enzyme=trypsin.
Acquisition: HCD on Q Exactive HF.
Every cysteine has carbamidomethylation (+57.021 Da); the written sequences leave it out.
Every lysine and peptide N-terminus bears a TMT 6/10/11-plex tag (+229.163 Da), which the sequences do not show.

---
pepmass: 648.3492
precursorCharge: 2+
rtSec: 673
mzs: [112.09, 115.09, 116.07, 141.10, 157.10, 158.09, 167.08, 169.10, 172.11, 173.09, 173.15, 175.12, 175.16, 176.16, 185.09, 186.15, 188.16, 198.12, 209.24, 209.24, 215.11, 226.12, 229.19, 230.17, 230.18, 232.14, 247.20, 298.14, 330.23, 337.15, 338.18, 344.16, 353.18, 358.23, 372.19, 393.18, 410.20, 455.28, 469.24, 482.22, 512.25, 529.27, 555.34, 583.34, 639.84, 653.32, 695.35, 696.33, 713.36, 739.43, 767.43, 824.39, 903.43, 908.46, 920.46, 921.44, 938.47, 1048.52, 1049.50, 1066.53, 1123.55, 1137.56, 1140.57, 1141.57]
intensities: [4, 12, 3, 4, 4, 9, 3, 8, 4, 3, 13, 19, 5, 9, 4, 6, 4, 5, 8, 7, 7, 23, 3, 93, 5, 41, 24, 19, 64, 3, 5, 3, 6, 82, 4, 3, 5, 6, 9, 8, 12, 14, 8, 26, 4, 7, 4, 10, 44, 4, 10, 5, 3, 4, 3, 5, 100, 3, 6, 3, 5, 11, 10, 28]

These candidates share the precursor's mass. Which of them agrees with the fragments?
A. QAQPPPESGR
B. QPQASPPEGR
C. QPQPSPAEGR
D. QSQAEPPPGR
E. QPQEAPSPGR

Choice C, QPQPSPAEGR.

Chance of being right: 0.99
Marked peaks: 175.12 y1, 232.14 y2, 529.27 y5, 713.36 y7, 938.47 y9, 358.23 b1, 455.28 b2, 583.34 b3, 767.43 b5, 158.09 y1-NH3, 215.11 y2-NH3, 344.16 y3-NH3, 512.25 y5-NH3, 695.35 y7-H2O, 696.33 y7-NH3, 824.39 y8-NH3, 920.46 y9-H2O, 921.44 y9-NH3, 330.23 a1, 555.34 a3, 739.43 a5, 639.84 precursor-NH3++, 141.10 PA-CO internal, 157.10 PS-CO internal, 167.08 PS-H2O internal, 169.10 PA internal, 185.09 PS internal, 198.12 PQ-CO internal, 226.12 PQ internal, 298.14 PAE internal, 353.18 PSPA internal, 410.20 PQPS internal, 482.22 PSPAE internal, 112.09 immonium R-NH3, 230.17 whole tag